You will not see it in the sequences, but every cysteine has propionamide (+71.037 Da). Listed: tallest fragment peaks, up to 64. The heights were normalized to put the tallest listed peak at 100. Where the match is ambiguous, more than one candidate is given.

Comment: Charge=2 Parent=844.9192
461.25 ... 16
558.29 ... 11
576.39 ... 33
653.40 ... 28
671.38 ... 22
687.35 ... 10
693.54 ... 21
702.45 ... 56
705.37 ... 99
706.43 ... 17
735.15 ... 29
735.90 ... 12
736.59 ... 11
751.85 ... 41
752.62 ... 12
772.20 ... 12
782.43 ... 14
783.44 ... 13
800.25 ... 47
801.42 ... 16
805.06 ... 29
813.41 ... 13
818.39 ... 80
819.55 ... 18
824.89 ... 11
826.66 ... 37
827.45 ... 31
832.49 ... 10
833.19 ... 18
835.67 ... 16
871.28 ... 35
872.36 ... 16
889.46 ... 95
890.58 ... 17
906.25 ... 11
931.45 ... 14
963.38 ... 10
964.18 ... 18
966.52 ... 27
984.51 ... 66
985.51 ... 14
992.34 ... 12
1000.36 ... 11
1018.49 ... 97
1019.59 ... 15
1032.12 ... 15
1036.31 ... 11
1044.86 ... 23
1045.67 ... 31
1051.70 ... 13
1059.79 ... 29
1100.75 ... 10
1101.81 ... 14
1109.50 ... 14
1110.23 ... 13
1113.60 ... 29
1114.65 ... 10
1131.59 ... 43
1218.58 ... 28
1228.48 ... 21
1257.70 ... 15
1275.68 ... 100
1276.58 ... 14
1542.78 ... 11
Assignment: ADVQGSLEAIEDSLNK (0.99)
Mods: none
Monoisotopic mass: 1687.8265 Da
Precursor error: -1.5 ppm
Share of listed intensity explained: 66%
Measured neutral mass: 1687.824 Da
Order not shown by the fragments: A1-D2, S13-N15
Peak assignments: y4 at 461.25; b6 at 558.29; y5 at 576.39; b7-18 at 653.40; b7 at 671.38; y6-18 at 687.35; y13(2+) at 702.45; y6 at 705.37; y6 iso1 at 706.43; y14(2+) at 751.85; b8-18 at 782.43; b8 at 800.25; y7 at 818.39; y7 iso1 at 819.55; b9 at 871.28; b9 iso1 at 872.36; y8 at 889.46; y8 iso1 at 890.58; b10-18 at 966.52; b10 at 984.51; b10 iso1 at 985.51; y9 at 1018.49; y9 iso1 at 1019.59; b11 or y10-18 at 1113.60; y10 at 1131.59; y11 at 1218.58; b12 at 1228.48; y12 at 1275.68; y12 iso1 at 1276.58; b15 at 1542.78

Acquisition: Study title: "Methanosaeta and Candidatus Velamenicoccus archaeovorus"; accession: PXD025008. The sample: run type: fraction series; organism: Methanosaeta and Candidatus Velamenicoccus archaeovorus (enrichment culture); material: cells; medium: methanogenic medium with limonene as carbon source; fraction: gel slice 02. Peptides were generated by digestion with trypsin. MS instrument: LTQ Orbitrap Velos | fragmentation: CID. Fragment tolerance: 0.5 m/z.